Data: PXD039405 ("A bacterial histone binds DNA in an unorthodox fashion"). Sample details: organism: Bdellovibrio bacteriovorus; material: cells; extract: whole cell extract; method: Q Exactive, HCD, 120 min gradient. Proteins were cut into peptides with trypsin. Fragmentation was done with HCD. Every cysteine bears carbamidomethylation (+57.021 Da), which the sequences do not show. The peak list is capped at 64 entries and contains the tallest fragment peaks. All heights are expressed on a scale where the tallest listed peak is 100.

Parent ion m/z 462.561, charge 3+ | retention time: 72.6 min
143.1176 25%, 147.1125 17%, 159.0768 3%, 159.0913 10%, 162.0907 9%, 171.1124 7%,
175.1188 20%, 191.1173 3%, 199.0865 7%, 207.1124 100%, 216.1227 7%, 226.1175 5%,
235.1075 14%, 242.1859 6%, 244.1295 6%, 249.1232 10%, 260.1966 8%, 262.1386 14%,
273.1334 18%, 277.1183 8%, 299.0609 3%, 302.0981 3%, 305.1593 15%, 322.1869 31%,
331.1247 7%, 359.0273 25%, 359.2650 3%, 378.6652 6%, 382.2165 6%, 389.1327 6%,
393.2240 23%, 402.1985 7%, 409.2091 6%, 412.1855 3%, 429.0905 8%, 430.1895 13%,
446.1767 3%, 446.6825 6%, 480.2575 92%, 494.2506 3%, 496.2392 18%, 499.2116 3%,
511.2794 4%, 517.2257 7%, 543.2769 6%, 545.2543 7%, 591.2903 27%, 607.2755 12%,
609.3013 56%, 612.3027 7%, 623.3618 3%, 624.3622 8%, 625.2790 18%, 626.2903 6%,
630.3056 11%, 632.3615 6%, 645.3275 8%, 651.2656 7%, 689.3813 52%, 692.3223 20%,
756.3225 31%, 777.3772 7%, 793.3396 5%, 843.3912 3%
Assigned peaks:
mz,ion
175.1188,y1
242.1859,b2
302.0981,int. DGE
305.1593,y2-NH3
322.1869,y2
389.1327,int. DGES
393.2240,y3
430.1895,int. KDGE
480.2575,y4
543.2769,b5
591.2903,y5-H2O
609.3013,y5
612.3027,b6-H2O
630.3056,b6
777.3772,b7
843.3912,y7
Matches:
1) IKDGESFESAFR [very strong]
Mods: none
Chemical formula: C61H92N16O21
Calculated monoisotopic mass: 1384.6623 Da
Intensity explained: 36%
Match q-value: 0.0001
Protein match: Small ribosomal subunit protein bS21 (rpsU, Q6MR60)
Position in protein: 6-17
Species: Bdellovibrio bacteriovorus
Residues whose order the peaks leave open: I1-K2, D3-E5